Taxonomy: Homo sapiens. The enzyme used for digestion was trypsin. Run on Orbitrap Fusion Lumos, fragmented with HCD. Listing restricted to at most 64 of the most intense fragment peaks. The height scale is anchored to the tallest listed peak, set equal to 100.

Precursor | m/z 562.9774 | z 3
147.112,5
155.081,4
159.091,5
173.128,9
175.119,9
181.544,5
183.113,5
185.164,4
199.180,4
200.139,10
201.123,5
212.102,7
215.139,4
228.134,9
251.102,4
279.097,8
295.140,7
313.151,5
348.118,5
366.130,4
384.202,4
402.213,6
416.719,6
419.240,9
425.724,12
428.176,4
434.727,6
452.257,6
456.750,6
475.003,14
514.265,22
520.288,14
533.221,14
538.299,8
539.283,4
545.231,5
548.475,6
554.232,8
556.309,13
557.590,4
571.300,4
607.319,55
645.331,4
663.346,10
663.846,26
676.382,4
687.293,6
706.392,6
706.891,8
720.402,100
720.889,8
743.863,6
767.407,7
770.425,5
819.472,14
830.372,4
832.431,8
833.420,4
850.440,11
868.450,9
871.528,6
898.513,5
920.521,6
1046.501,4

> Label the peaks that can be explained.
175.119  y1
419.240  y3
520.288  y4
607.319  y5
720.402  y6
819.472  y7
920.521  y8
228.134  b2
556.309  b5
767.407  b7
868.450  b8
402.213  y3-NH3
538.299  b5-H2O
539.283  b5-NH3
850.440  b8-H2O
200.139  a2
173.128  int. TV-CO
183.113  int. TV-H2O
201.123  int. TV
212.102  int. PN
295.140  int. TPN-H2O
313.151  int. TPN

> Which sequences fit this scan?
- QVVQTPNTVLSTPFR | 0.99

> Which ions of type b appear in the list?
b2, b5, b7 and b8.

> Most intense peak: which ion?
mz=720.402; ion=y6; description=the last 6 residues (LSTPFR), charge 1+